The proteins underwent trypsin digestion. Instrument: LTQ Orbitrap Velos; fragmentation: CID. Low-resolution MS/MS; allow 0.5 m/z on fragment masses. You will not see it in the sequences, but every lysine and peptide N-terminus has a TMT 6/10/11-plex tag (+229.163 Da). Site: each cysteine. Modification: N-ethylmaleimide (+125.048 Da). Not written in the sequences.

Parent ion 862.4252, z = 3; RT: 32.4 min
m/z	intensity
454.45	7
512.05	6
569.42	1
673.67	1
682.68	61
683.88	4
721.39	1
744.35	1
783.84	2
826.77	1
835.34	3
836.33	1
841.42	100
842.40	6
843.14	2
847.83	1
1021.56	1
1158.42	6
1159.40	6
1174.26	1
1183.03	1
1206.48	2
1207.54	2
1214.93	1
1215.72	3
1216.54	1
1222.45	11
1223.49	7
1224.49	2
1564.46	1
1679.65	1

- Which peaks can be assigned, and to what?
  y5^2 at 454.45, y6^2 at 512.05, y9^2 at 682.68, b4 at 744.35, b8 at 1222.45, b16^2 at 1206.48, b8+i at 1223.49

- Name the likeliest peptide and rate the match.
  #1 SYTYM(ox)ESDPEDDVYLKR [99%]

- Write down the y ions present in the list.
  y5, y6 and y9.

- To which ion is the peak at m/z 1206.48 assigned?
  The m/z 1206.48 peak is b16^2, meaning the first 16 residues (SYTYMESDPEDDVYLK), charge 2+.